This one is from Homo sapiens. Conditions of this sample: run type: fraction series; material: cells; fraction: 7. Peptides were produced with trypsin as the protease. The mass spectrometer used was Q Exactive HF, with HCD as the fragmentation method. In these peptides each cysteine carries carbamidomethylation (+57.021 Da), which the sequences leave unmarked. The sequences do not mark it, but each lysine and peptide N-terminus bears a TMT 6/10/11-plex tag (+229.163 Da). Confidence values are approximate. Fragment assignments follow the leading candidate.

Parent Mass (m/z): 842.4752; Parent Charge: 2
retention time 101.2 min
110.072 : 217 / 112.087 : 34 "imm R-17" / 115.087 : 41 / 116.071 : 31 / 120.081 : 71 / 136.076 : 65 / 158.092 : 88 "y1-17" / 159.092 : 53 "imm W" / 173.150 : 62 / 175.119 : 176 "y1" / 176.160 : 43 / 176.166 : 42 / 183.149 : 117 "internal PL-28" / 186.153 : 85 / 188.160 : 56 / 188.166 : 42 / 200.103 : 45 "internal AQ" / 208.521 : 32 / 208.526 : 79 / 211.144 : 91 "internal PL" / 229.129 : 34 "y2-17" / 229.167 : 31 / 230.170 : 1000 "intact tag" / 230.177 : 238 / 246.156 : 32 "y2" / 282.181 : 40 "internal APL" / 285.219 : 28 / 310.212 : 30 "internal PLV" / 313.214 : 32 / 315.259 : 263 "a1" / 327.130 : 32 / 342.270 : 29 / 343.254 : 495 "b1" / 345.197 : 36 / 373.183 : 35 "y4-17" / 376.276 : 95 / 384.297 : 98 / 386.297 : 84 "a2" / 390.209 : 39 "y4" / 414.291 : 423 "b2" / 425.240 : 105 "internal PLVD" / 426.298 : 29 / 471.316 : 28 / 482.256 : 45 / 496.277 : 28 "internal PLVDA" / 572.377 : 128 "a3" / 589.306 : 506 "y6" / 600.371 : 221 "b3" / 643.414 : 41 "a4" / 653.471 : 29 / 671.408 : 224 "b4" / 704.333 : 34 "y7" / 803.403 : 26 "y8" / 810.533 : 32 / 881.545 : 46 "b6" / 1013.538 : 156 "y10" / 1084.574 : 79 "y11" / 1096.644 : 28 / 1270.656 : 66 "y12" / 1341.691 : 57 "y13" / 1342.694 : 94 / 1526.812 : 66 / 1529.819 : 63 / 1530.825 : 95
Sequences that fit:
* LAWAPLVDAQGSAR, probability 0.99
Molecular formula: C73[13C]4H123N20[15N]O21
Share of listed intensity explained: 71%
Backbone bonds with an ion: 10 of 13
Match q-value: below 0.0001
Protein match: Major facilitator superfamily domain-containing protein 3 (MFSD3, Q96ES6)
Residues whose order the peaks leave open: P5-L6, A9-Q10, G11-S12